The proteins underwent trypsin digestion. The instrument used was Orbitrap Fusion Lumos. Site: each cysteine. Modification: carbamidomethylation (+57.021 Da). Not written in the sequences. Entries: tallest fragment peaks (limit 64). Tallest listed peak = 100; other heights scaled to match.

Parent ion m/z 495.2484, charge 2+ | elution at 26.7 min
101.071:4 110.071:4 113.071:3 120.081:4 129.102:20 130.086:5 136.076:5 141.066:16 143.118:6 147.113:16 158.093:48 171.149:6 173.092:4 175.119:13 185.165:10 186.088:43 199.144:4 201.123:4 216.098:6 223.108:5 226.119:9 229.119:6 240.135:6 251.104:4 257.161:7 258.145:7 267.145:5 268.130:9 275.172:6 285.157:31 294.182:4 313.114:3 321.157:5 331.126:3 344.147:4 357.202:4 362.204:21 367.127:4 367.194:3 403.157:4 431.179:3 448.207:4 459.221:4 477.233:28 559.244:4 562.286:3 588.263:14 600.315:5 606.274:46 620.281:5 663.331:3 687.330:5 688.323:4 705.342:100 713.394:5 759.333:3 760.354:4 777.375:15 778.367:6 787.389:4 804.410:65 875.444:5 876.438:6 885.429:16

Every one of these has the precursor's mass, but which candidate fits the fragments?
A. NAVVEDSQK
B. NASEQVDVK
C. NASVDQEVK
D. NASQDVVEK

A - NAVVEDSQK.

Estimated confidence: confident
Fragment ions: y6 at 705.342; y7 at 804.410; a2 at 158.093; y5 at 606.274; b2 at 186.088; b3 at 285.157; y4 at 477.233; y3 at 362.204; y1-H2O at 129.102; y1 at 147.113; y5-H2O at 588.263; b3-NH3 at 268.130; y2-NH3 at 258.145; a3 at 257.161; int SQ at 216.098; int VE at 229.119; int VV-CO at 171.149; y2 at 275.172; b3-H2O at 267.145; y1-NH3 at 130.086; y6-H2O at 687.330; y8 at 875.444; int VED at 344.147; y6-NH3 at 688.323; imm. Q at 101.071; int VE-CO at 201.123; y4-H2O at 459.221; int VV at 199.144; y7-NH3 at 787.389; int DSQ at 331.126; int VEDS at 431.179; int DSQ-H2O at 313.114